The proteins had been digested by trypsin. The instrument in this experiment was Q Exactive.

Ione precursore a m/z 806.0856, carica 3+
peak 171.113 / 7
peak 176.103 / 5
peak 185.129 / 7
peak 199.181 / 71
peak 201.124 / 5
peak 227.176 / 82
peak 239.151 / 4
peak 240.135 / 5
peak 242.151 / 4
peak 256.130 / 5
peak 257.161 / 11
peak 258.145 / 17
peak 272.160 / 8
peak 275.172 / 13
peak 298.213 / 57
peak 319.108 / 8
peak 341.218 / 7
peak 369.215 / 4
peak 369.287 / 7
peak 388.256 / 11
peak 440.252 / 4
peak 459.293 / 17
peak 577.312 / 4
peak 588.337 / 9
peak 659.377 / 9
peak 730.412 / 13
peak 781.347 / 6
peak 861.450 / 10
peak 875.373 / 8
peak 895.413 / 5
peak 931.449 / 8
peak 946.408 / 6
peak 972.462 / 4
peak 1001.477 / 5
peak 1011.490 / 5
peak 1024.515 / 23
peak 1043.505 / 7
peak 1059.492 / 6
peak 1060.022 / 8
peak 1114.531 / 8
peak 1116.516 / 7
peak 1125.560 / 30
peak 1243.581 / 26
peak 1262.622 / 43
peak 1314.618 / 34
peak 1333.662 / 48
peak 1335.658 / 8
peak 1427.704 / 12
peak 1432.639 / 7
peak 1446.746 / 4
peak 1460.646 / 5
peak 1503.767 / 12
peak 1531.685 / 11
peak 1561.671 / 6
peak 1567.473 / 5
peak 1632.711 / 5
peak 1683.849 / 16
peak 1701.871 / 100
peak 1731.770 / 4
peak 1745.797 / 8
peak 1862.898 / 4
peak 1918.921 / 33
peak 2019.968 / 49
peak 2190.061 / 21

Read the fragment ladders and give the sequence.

For precursor m/z 806.0856 and charge 3+: neutral mass 2415.235 Da.

Here is the y series, read from the C-terminus and starting from water plus a proton (19.018):
y2 275.172: +256.154 = a gap (could be K + Q, in either order)
y3 388.256: +113.084 = L/I
y4 459.293: +71.037 = A
y5 588.337: +129.044 = E
y6 659.377: +71.040 = A
y7 730.412: +71.035 = A
y8 861.450: +131.038 = M
y9 1024.515: +163.065 = Y
y10 1125.560: +101.045 = T
y11 1262.622: +137.062 = H
y12 1333.662: +71.040 = A
y13 1446.746: +113.084 = L/I
y14 1503.767: +57.021 = G
y16 1701.871: +198.104 = a gap (could be P + T, in either order)
y18 1918.921: +217.050 = a gap (could be C(+57.02) + G, in either order)
y19 2019.968: +101.047 = T
y21 2190.061: +170.093 = a gap (could be A + V, or G + L/I, in either order)
From the end of the y ladder to the whole peptide (MH+): 226.18 = a mass that would fit L/I + L/I

In the b series, reading runs from the N-terminus and begins at a proton (1.007):
b2 227.176: +226.169 = a mass that would fit L/I + L/I
b3 298.213: +71.037 = A

Joining the ladders at b 298.213 and y 2019.968: 99.07 = V

Result: {226.169}AVT{217.050}{198.104}GLAHTYMAAEAL{256.154}, incomplete where a mass is shown. L = Leu or Ile.

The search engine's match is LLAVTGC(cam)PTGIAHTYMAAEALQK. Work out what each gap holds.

LL accounts for the 226.169 gap (calc. 226.168).
GC(cam) accounts for the 217.050 gap (calc. 217.052).
PT accounts for the 198.104 gap (calc. 198.100).
QK accounts for the 256.154 gap (calc. 256.154).
The peptide's calculated mass is 2415.229 Da.

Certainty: high, 99%
Peaks accounted for: internal AV 171.113 | internal LA 185.129 | a2 199.181 | internal VT 201.124 | b2 227.176 | internal LQ 242.151 | internal PTG 256.130 | y2-H2O 257.161 | y2-NH3 258.145 | internal AVT 272.160 | y2 275.172 | b3 298.213 | internal TGC(cam) 319.108 | internal PTGI 369.215 | y3 388.256 | internal PTGIA 440.252 | y4 459.293 | internal PTGIAH 577.312 | y5 588.337 | y6 659.377 | y7 730.412 | y8 861.450 | y17(2+) 931.449 | y19-H2O(2+) 1001.477 | y9 1024.515 | y20(2+) 1060.022 | y10 1125.560 | y11 1262.622 | y12 1333.662 | y13 1446.746 | y14 1503.767 | y16-H2O 1683.849 | y16 1701.871 | y18 1918.921 | y19 2019.968 | y21 2190.061